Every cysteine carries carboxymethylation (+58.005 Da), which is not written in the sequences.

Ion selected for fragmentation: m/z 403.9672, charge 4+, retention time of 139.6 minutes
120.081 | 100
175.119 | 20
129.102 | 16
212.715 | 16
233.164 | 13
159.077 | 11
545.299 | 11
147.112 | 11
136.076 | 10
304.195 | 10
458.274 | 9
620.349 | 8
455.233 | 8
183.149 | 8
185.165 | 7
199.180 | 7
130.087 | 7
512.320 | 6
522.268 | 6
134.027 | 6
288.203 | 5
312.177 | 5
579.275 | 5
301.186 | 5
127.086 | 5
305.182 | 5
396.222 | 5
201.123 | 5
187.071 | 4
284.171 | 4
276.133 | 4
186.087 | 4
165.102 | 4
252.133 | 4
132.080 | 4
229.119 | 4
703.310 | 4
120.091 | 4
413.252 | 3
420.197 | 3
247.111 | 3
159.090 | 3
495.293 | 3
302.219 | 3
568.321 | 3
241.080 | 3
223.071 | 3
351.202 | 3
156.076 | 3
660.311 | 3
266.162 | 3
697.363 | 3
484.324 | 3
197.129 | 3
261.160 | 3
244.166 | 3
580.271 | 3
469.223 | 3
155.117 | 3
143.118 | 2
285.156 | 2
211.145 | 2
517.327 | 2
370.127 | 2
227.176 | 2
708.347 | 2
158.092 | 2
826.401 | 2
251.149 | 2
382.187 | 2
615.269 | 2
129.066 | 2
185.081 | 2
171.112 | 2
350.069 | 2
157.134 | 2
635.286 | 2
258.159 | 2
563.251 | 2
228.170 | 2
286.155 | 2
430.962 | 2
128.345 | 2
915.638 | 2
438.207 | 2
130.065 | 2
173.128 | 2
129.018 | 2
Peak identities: 147.112 is y1, 284.171 is y2, 455.233 is y4, 568.321 is y5, 697.363 is y6, 826.401 is y7, 228.170 is b2, 413.252 is b4, 512.320 is b5, 129.102 is y1-18, 130.087 is y1-17, 266.162 is y2-18, 438.207 is y4-17, 469.223 is y8-17(2+), 211.145 is b2-17, 396.222 is b4-17, 495.293 is b5-17, 484.324 is a5, 285.156 is int. VGQ, 120.081 is immonium F
Top hit: KVGQVFQEELGNHK
Estimated probability: 0.99
Molecular formula: C71H113N21O22; Explained intensity: 38%; Bond coverage: 9 of 13; Organism: Callithrix jacchus; Precursor neutral mass: 1611.840 Da; Order taken from the database: K1-V2, G3-Q4, F6-Q7, G11-N12

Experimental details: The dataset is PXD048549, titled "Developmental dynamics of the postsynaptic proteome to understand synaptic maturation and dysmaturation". Species listed for the study: Callithrix jacchus and Mus musculus. The sample: health: normal; time: adult; extract: postsynaptic density fraction. The digest was prepared with trypsin. Spectra were acquired by HCD fragmentation; the instrument was Q Exactive HF-X.